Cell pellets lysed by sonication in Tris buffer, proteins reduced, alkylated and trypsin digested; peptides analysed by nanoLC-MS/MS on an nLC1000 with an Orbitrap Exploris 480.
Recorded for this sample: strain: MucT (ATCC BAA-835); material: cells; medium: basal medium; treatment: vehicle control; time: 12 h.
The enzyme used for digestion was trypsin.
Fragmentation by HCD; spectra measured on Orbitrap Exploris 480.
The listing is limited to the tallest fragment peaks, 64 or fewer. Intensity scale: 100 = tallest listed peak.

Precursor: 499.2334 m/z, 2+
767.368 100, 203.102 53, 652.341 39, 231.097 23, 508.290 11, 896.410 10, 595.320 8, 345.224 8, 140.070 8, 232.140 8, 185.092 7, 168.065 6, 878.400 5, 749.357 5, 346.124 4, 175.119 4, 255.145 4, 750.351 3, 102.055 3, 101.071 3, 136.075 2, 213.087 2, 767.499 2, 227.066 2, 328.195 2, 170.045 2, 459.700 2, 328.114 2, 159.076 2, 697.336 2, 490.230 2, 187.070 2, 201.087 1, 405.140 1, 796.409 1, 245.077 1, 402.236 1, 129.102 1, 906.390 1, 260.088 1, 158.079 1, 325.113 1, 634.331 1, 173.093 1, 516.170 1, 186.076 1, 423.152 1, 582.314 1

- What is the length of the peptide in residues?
  9 residues in total.

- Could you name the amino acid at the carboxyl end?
  R = arginine.

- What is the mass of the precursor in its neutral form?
  996.452 Da [(m/z − 1.00728) × 2].

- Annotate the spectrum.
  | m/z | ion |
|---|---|
| 175.119 | y1 +R |
| 232.140 | y2 +G |
| 345.224 | y3 +L |
| 508.290 | y4 +Y |
| 595.320 | y5 +S |
| 652.341 | y6 +G |
| 767.368 | y7 +D |
| 896.410 | y8 +E |
| 231.097 | b2 +TE |
| 346.124 | b3 +D |
| 328.195 | y3-NH3 |
| 634.331 | y6-H2O |
| 749.357 | y7-H2O |
| 878.400 | y8-H2O |
| 213.087 | b2-H2O |
| 328.114 | b3-H2O |
| 203.102 | a2 |
| 490.230 | precursor-H2O++ |
| 227.066 | int ED-H2O |
| 245.077 | int ED |
| 260.088 | int DGS |
| 423.152 | int DGSY |
| 102.055 | immonium E |
| 136.075 | immonium Y |

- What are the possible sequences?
  TEDGSYLGR - 99%